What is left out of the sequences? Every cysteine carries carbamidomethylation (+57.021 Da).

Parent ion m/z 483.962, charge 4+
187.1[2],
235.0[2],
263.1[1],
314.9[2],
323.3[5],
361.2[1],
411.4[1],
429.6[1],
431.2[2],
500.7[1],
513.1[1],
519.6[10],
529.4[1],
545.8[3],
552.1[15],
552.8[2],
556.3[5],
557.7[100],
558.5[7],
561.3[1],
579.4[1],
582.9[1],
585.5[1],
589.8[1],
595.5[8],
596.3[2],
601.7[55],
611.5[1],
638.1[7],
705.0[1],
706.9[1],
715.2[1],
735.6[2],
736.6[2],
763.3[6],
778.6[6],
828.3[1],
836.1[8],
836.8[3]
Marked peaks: 235.0 a2; 323.3 y5++; 519.6 y13+++; 552.1 y14-NH3+++ or y14-H2O+++; 556.3 y9++; 557.7 y14+++; 595.5 y15-H2O+++; 601.7 y15+++; 638.1 y10++; 778.6 y13++; 836.1 y14++
Possible sequences:
1. MMN(deam)GSHYSYSENRVEK 70%
2. MMNGSHYSYSEN(deam)RVEK 5%
Measured neutral mass: 1931.819 Da

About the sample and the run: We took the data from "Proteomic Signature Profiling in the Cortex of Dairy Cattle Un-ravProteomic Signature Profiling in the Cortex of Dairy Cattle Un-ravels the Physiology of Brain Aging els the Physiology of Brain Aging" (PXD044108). The sample originates from Bos taurus. Proteins were digested with trypsin. MS/MS on LTQ Orbitrap, fragmentation by CID. Expect fragment mass errors of up to 0.5 m/z.